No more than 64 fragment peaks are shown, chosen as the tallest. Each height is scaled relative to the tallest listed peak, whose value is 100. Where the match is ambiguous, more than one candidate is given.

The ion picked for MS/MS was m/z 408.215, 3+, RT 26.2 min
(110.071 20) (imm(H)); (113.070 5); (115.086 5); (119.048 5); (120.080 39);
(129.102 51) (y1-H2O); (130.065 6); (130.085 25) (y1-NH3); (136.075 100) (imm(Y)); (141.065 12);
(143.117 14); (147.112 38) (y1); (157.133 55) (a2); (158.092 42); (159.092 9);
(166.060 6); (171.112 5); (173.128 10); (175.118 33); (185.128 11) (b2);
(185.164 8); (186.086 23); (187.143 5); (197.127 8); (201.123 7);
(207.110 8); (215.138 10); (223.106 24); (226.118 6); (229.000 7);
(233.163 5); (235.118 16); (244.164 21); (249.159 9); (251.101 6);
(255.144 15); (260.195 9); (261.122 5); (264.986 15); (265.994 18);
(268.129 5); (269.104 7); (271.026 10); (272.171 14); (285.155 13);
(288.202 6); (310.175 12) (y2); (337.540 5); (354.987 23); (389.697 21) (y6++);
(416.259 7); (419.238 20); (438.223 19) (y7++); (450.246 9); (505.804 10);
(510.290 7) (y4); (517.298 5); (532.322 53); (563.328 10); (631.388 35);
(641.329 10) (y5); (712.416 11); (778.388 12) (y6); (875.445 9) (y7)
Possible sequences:
* ALYPHMTVYK (99%)
Explained intensity: 37%
Peptide ends: one end was not made by the enzyme
Stretches of unproven order: A1-L2, T7-V8

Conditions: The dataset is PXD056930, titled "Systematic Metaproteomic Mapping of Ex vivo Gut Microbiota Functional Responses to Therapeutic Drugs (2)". The study tests how 312 therapeutic compounds affect the metaproteomes of six ex vivo cultured human gut microbiota, looking at functional redundancy and antimicrobial resistance proteins. This deposit holds two label-free runs from the drug-screen plates. The sample: organism: human gut metagenome; material: feces (ex vivo cultured gut microbiota). Protease for the digest: trypsin. Which instrument and fragmentation? Orbitrap Exploris 480 and HCD.